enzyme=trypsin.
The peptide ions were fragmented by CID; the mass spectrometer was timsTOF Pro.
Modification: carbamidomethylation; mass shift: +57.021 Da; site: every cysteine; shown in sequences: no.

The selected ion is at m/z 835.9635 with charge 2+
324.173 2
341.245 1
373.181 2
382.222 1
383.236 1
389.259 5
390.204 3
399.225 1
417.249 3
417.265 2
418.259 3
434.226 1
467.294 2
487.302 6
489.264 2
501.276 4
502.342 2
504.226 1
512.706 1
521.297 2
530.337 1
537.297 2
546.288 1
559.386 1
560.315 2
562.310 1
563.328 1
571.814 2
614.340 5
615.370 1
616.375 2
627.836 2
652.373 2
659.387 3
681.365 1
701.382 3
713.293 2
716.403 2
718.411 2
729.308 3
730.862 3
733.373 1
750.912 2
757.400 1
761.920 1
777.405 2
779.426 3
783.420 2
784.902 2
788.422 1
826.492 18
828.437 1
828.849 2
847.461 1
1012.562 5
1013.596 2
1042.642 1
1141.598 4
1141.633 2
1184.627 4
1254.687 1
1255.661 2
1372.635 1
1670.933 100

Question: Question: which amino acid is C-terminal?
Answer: That is lysine (K).

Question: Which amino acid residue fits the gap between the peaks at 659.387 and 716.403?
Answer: Taking the difference yields 57.016, in agreement with glycine (G), residue mass 57.021.

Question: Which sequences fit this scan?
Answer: IGVFIEGEPIEPSRK 99%

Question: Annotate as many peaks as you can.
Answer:
| m/z | ion |
|---|---|
| 389.259 | a4 |
| 390.204 | int FIE |
| 417.249 | b4 |
| 487.302 | y4 |
| 502.342 | a5 |
| 530.337 | b5 |
| 627.836 | y11++ |
| 659.387 | b6 |
| 701.382 | y12++ |
| 716.403 | b7 |
| 750.912 | y13++ |
| 779.426 | y14++ |
| 826.492 | y7 |
| 1012.562 | y9 |
| 1141.598 | y10 |
| 1184.627 | b11 |
| 1254.687 | y11 |
| 1670.933 | parent |

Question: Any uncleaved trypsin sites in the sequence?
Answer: The missed-cleavage count is 1, with no cut after R14.